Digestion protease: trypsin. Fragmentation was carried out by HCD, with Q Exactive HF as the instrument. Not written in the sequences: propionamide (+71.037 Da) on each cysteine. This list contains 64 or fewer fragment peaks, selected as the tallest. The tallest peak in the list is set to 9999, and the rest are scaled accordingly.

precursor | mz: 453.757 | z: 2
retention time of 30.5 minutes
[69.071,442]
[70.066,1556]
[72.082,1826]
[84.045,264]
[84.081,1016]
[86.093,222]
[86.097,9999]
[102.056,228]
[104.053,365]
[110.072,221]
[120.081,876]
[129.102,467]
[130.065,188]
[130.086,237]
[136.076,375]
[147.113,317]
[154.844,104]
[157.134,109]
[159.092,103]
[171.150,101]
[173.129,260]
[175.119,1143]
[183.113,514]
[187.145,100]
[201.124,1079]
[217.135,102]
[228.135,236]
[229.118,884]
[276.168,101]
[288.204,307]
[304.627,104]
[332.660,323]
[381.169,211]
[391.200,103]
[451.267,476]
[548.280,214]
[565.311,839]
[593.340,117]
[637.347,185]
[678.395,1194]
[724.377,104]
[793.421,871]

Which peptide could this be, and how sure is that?
IDLNYLR (very strong, 99%)

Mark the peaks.
86.097 (immonium L/I), 136.076 (immonium Y), 175.119 (y1+), 201.124 (a2+), 228.135 (internal LN), 229.118 (b2+), 288.204 (y2+), 391.200 (internal LNY), 451.267 (y3+), 548.280 (y4-NH3+), 565.311 (y4+), 678.395 (y5+), 793.421 (y6+)

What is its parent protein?
Deaminated glutathione amidase (NIT1, Q86X76), residues 296 to 302.